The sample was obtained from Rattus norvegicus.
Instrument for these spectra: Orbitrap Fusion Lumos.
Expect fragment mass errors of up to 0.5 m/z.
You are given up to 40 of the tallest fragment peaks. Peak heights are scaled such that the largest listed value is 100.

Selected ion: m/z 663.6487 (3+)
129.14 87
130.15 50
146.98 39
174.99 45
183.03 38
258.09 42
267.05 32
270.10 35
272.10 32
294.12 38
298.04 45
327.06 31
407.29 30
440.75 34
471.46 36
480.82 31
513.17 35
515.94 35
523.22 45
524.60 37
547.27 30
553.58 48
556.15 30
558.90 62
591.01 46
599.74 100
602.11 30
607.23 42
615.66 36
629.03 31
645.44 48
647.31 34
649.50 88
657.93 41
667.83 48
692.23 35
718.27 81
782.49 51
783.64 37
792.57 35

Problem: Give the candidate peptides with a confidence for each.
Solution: [Ammonia-loss]-QWQEHVQQEEQQRPR
Reliability: 99%

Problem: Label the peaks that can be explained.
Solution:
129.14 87 n/a
130.15 50 n/a
146.98 39 n/a
174.99 45 y1
183.03 38 n/a
258.09 42 n/a
267.05 32 n/a
270.10 35 a2
272.10 32 y2
294.12 38 n/a
298.04 45 b2
327.06 31 n/a
407.29 30 n/a
440.75 34 n/a
471.46 36 n/a
480.82 31 n/a
513.17 35 n/a
515.94 35 n/a
523.22 45 n/a
524.60 37 b8²⁺
547.27 30 n/a
553.58 48 n/a
556.15 30 y4
558.90 62 n/a
591.01 46 n/a
599.74 100 y9²⁺
602.11 30 n/a
607.23 42 n/a
615.66 36 n/a
629.03 31 n/a
645.44 48 n/a
647.31 34 n/a
649.50 88 y10²⁺
657.93 41 precursor-H2O³⁺
667.83 48 n/a
692.23 35 b5
718.27 81 y11²⁺
782.49 51 y12²⁺
783.64 37 n/a
792.57 35 n/a

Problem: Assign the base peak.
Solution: The peak at m/z 599.74 comes from y9²⁺, that is, the last 9 residues (QQEEQQRPR), charge 2+.